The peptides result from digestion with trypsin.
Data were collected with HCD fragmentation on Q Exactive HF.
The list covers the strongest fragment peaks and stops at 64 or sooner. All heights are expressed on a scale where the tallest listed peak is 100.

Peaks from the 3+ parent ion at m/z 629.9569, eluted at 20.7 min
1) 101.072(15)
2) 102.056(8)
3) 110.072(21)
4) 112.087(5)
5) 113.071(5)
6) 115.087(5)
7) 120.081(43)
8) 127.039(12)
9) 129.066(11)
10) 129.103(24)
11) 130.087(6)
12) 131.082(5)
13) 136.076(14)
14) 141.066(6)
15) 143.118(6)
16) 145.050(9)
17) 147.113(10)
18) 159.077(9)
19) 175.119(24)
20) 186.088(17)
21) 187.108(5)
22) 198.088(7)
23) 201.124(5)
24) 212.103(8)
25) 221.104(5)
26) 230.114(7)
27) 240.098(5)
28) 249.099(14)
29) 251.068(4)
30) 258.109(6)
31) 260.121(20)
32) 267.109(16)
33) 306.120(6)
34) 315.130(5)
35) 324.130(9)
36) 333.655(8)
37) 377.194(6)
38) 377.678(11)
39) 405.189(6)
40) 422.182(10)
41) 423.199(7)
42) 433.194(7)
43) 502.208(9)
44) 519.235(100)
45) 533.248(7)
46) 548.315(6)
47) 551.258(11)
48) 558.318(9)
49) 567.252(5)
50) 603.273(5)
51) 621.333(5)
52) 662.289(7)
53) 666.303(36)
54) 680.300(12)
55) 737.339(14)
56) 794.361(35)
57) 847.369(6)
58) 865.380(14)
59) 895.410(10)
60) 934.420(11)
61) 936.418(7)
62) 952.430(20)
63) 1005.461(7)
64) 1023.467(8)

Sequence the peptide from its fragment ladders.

The precursor sits at m/z 629.9569 with charge 3+, so the neutral mass is 1886.849 Da.

y series, read from the C-terminus, beginning at water plus a proton (19.018):
y1 175.119: +156.101 = R
y3 422.182: +247.063 = a gap (could be C(+57.02) + S, in either order)
y4 519.235: +97.053 = P
y5 666.303: +147.068 = F
y6 737.339: +71.036 = A
y7 794.361: +57.022 = G
y8 895.410: +101.049 = T
y9 952.430: +57.020 = G
y10 1023.467: +71.037 = A
From: last y ion; to: whole peptide (MH+); difference: 864.39 = unidentified residues

b ladder (N-terminus first), start = proton (1.007):
b2 267.109: +266.102 = a gap (could be E + H, in either order)
b3 324.130: +57.021 = G
b4 423.199: +99.069 = V
b5 551.258: +128.059 = Q
b6 680.300: +129.042 = E
b8 865.380: +185.080 = a gap (could be A + N, or G + Q, in either order)
b9 936.418: +71.038 = A

Partial sequence: [266.102 Da]GVQE[185.080 Da]AGTGAFP[247.063 Da]R.

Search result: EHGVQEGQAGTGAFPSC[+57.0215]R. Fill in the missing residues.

266.102: EH, 266.102 by calculation
185.080: GQ, 185.080 by calculation
247.063: SC[+57.0215], 247.063 by calculation
The whole peptide comes to 1886.833 Da, against 1886.849 measured.

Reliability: secure
Ions assigned:
519.235  y(4)
120.081  immonium F
666.303  y(5)
794.361  y(7)
175.119  y(1)
110.072  immonium H
260.121  y(4)++
952.430  y(9)
186.088  int GQ
267.109  b(2)
101.072  immonium Q
865.380  b(8)
249.099  b(2)-H2O
737.339  y(6)
680.300  b(6)
551.258  b(5)
934.420  y(9)-H2O
129.066  int AG
422.182  y(3)
895.410  y(8)
159.077  int GT
502.208  y(4)-NH3
324.130  b(3)
102.056  a(1)
333.655  y(5)++
1023.467  y(10)
212.103  b(4)++
230.114  int AGT
936.418  b(9)
433.194  b(8)++
533.248  b(5)-H2O
423.199  b(4)
1005.461  y(10)-H2O
662.289  b(6)-H2O
847.369  b(8)-H2O
258.109  int QE
306.120  b(3)-H2O
141.066  int GT-H2O
405.189  b(4)-H2O
567.252  b(12)-H2O++
112.087  immonium R-NH3
315.130  int QEG
131.082  int GT-CO
240.098  int QE-H2O